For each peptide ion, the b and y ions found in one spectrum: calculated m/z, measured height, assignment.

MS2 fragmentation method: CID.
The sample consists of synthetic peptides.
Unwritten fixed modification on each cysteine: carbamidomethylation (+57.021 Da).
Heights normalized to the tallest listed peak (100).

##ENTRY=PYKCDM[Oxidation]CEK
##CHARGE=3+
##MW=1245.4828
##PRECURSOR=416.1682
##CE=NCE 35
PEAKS
147.113  9 y1
195.113  2 b3++
261.123  8 b2
275.128  5 b4++
276.155  5 y2
292.114  7 y4++
332.642  24 b5++
349.628  7 y5++
389.218  28 b3
406.159  39 b6++
429.643  9 y6++
436.186  9 y3
486.175  15 b7++
493.691  43 y7++
549.249  3 b4
550.696  18 b8++
575.222  100 y8++
583.221  11 y4
664.276  2 b5
698.248  3 y5
858.279  6 y6

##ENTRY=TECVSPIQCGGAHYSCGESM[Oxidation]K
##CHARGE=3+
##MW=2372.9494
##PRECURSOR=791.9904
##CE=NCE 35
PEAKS
231.098  1 b2
381.180  1 y3
391.128  5 b3
490.197  4 b4
577.229  3 b5
699.300  1 b13++
727.275  3 y6
730.274  4 y13++
780.832  2 b14++
850.845  1 y15++
899.371  48 y16++
942.887  100 y17++
992.422  34 y18++
1040.911  1 b19++
1072.437  53 y19++

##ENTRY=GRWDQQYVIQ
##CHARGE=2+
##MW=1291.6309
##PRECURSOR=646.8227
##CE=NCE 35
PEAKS
260.160  45 y2
359.229  6 y3
400.209  1 b3
467.712  1 b7++
515.236  7 b4
517.246  26 b8++
522.292  10 y4
573.788  87 b9++
771.353  13 b6
778.409  2 y6
934.417  19 b7
1033.485  100 b8
1079.516  2 y8
1146.569  79 b9

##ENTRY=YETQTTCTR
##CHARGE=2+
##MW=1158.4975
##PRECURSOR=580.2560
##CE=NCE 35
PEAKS
175.119  5 y1
276.167  12 y2
293.113  49 b2
394.161  14 b3
434.203  30 y7++
436.197  19 y3
498.724  3 y8++
522.219  16 b4
537.245  31 y4
623.267  12 b5
638.293  50 y5
724.315  6 b6
766.351  23 y6
867.399  100 y7
884.345  8 b7
985.393  14 b8
996.441  4 y8

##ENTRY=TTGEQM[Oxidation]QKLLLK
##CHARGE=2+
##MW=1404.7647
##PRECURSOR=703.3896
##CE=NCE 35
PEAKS
260.124  15 b3
373.281  23 y3
486.365  23 y4
509.310  15 y8++
517.225  8 b5
573.831  62 y9++
602.342  100 y10++
614.460  15 y5
630.337  15 b11++
652.866  31 y11++
742.519  8 y6
889.554  15 y7
920.414  8 b8
1017.612  15 y8
1033.498  23 b9
1146.582  54 b10
1203.677  8 y10
1259.666  38 b11

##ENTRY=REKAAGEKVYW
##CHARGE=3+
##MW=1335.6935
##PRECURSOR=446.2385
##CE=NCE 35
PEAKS
205.097  28 y1
243.145  6 b4++
278.664  8 b5++
286.151  4 b2
362.687  3 y5++
368.160  14 y2
371.696  3 b7++
391.198  2 y6++
414.246  19 b3
426.716  5 y7++
435.743  15 b8++
467.229  5 y3
485.283  34 b4
556.320  4 b5
566.809  100 b10++
595.324  4 y4
613.342  1 b6
724.366  3 y5
742.384  3 b7
781.388  12 y6
852.425  3 y7
870.479  2 b8

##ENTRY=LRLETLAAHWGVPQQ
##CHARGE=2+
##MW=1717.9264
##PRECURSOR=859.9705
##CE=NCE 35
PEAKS
372.188  45 y3
471.256  2 y4
503.296  1 b9++
512.319  4 b4
528.278  2 y5
596.335  1 b10++
613.367  2 b5
624.846  9 b11++
674.380  18 b12++
714.357  12 y6
722.907  4 b13++
726.451  5 b6
786.936  36 b14++
797.488  12 b7
803.428  2 y14++
851.416  15 y7
868.525  11 b8
922.453  6 y8
993.490  4 y9
1005.584  28 b9
1106.574  1 y10
1191.663  18 b10
1207.622  3 y11
1248.685  5 b11
1347.753  100 b12
1449.749  1 y13

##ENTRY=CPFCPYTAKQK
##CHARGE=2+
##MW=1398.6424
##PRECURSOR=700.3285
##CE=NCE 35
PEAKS
258.091  12 b2
275.171  5 y2
369.711  2 y6++
403.266  6 y3
405.159  38 b3
418.237  6 y7++
474.303  12 y4
498.253  9 y8++
563.246  3 b9++
565.190  26 b4
571.787  34 y9++
575.351  10 y5
620.313  17 y10++
627.276  26 b10++
662.242  9 b5
738.414  5 y6
825.306  6 b6
835.467  100 y7
926.354  3 b7
995.498  35 y8
997.391  8 b8
1125.486  19 b9
1142.566  26 y9
1253.544  10 b10

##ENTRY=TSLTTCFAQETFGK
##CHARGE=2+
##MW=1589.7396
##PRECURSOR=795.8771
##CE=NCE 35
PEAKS
302.171  4 b3
351.203  31 y3
403.219  15 b4
452.250  40 y4
504.266  5 b5
544.247  4 y9++
581.293  50 y5
594.771  3 y10++
645.295  19 y11++
664.297  8 b6
701.837  64 y12++
709.352  63 y6
745.353  5 y13++
780.389  74 y7
811.365  6 b7
882.403  13 b8
927.457  75 y8
1010.461  16 b9
1087.488  100 y9
1139.504  18 b10
1188.535  96 y10
1240.551  20 b11
1289.583  64 y11
1387.620  15 b12
1402.667  7 y12
1444.641  6 b13

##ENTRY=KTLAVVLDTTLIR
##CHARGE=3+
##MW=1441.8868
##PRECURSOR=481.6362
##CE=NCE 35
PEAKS
175.119  13 y1
201.147  2 y3++
251.671  4 y4++
288.203  39 y2
302.195  11 y5++
306.708  24 b6++
343.234  4 b3
359.708  9 y6++
363.250  54 b7++
401.287  63 y3
414.271  24 b4
416.250  28 y7++
420.763  20 b8++
465.785  22 y8++
471.287  22 b9++
502.335  33 y4
513.340  89 b5
515.319  7 y9++
521.811  24 b10++
578.353  46 b11++
603.382  26 y5
607.379  13 y11++
612.408  100 b6
634.895  33 b12++
657.903  4 y12++
718.409  43 y6
725.492  15 b7
831.493  9 y7
840.519  7 b8